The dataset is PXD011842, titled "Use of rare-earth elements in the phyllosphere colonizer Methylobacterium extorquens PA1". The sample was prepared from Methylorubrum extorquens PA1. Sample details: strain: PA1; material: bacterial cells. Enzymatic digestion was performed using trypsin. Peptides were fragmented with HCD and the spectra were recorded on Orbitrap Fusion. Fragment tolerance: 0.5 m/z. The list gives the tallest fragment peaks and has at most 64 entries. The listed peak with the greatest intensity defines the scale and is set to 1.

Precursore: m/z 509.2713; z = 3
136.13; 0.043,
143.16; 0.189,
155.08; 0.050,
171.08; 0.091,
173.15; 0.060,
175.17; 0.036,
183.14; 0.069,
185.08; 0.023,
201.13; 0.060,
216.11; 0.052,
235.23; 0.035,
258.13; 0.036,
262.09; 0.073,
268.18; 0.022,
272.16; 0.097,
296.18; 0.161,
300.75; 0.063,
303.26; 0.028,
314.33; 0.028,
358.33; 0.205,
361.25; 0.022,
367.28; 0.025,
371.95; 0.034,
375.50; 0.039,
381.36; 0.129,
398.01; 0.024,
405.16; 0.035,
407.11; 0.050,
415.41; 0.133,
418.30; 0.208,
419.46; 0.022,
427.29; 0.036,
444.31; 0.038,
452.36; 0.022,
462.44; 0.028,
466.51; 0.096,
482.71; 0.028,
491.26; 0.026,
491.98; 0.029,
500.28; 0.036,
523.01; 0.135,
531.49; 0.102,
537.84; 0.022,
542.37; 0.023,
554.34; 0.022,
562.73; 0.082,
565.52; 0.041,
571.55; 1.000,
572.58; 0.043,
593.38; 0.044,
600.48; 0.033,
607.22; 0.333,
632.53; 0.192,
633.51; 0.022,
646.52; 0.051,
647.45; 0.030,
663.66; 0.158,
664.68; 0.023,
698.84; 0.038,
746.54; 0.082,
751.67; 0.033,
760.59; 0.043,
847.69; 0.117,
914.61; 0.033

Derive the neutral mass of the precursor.
1524.792 Da, i.e. (m/z − 1.00728) × 3.

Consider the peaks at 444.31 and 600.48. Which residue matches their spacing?
For a gap of 156.17, the match is arginine (R), with residue mass 156.10.

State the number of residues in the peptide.
Length: 14 residues.

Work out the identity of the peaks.
175.17 y1 +R, 444.31 y4 +PTA, 600.48 y5 +R, 358.33 y6++ +D, 523.01 y9++ +LTD, 571.55 y10++ +P, 381.36 y10+++, 607.22 y11++ +A, 663.66 y12++ +L, 698.84 y13++ +A, 201.13 b2 +EA, 296.18 b3-H2O, 173.15 a2, 466.51 y8++ or y13+++

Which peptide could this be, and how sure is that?
EALAPLTDDRPTAR
How sure: confident

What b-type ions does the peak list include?
b2.

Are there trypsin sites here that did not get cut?
There are none.

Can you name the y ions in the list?
y1, y4, y5, y6, y9, y10, y11, y12 and y13.

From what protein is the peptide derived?
Heme biosynthesis protein HemY (KEC54_03980, A0AAX3WJA2), residues 348 to 361 (other genes whose proteins hold it: 1).